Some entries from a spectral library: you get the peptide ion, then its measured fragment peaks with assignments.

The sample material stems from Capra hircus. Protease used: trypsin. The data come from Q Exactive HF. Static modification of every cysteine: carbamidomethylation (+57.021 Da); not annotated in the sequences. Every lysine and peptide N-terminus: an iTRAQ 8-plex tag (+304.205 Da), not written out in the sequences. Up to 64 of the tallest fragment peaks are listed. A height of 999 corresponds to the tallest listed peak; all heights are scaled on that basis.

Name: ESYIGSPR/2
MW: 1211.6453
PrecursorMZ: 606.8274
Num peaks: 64
110.07 106
112.09 132 immonium R-NH3
136.08 330 immonium Y
139.09 61
140.08 210
141.09 161
143.11 51
145.10 142
147.11 194
149.12 71
157.10 100
158.09 140 y1-NH3+
159.10 165
163.11 154
165.12 56
171.18 48
171.27 56
175.12 340 y1+
201.18 370
203.18 400
205.19 121
212.14 99
219.19 166
221.19 129
223.20 70
227.43 85
255.15 822 y2-NH3+
272.17 243 y2+
303.10 51
304.22 68
305.21 83
324.17 57
341.19 75 y3-H2O+
342.18 72 y3-NH3+
362.14 106
369.25 104
380.14 50
398.22 56 y4-H2O+
399.20 60 y4-NH3+
416.22 256 y4+
434.25 318 b1+
503.27 74 b2-H2O+
521.28 186 b2+
524.25 66
529.31 103 y5+
656.35 123 a3+
666.33 99 b3-H2O+
684.34 347 b3+
692.38 184 y6+
779.40 613 y7+
797.43 65 b4+
854.46 119 b5+
890.43 251
908.45 999
923.47 64 b6-H2O+
941.48 49 b6+
992.48 72
994.48 111
1048.53 144
1052.54 84
1064.55 223
1066.54 364
1070.55 310
1072.55 88
ID confidence: 99%

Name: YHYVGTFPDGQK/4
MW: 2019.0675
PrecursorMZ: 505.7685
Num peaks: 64
101.07 78 immonium Q
110.07 707 immonium H
110.08 42
129.07 43
129.10 40
130.09 49
136.08 697 immonium Y
139.09 44
141.09 56
141.10 55
143.10 58
145.10 97
147.11 146
153.11 167
163.11 41
169.06 48
185.09 121 int PD-CO
201.18 277
203.18 145
205.19 67
213.09 249 int PD
219.19 191
221.20 117
223.20 48
227.42 45
235.14 77 int YV-CO
258.15 47 int VGT
263.14 52 int YV
269.12 198
270.11 84 int PDG
281.18 67
287.14 60
289.17 119
301.13 39 int HY
302.67 77
303.17 999 b2++
305.21 126 tag ion
370.70 153
380.16 40
384.20 60
384.70 767 b3++
418.29 40
420.24 132
434.24 215 b4++
440.28 79 a1+
450.32 45
451.31 493 y1+
462.75 305 b5++
467.27 59
468.27 584 b1+
491.26 68
499.28 46
513.27 75 b6++
533.28 52
562.35 71 y2-NH3+
577.34 150 a2+
604.33 55
605.33 608 b2+
636.39 70 y3+
716.38 41
740.40 58 a3+
768.40 127 b3+
924.48 39 b5+
1007.52 103 b6-H2O+
ID confidence: 90%

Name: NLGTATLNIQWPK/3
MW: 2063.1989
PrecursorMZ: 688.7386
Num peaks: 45
101.07 179 immonium Q
110.07 406
141.09 172
141.10 180
145.10 387
147.11 408
147.63 124
149.12 151
153.11 149
159.09 624 immonium W
163.11 154
170.06 189
171.33 212
171.37 171
171.47 146
175.12 170
201.18 551
203.18 412
205.19 296
215.17 151
219.19 383
221.19 368
223.20 164
227.42 718
228.13 166 int LN
274.69 321 y2++
305.21 256
402.55 126
413.74 140
419.25 257 b1+
422.74 217
451.31 560 y1+
532.34 216 b2+
548.37 999 y2+
574.82 298
589.36 296 b3+
672.39 154 b4-H2O+
690.41 217 b4+
706.38 132
761.44 210 b5+
844.48 434 b6-H2O+
862.48 340 b6+
938.71 143
975.60 154 b7+
1089.60 383 b8+
ID confidence: 99%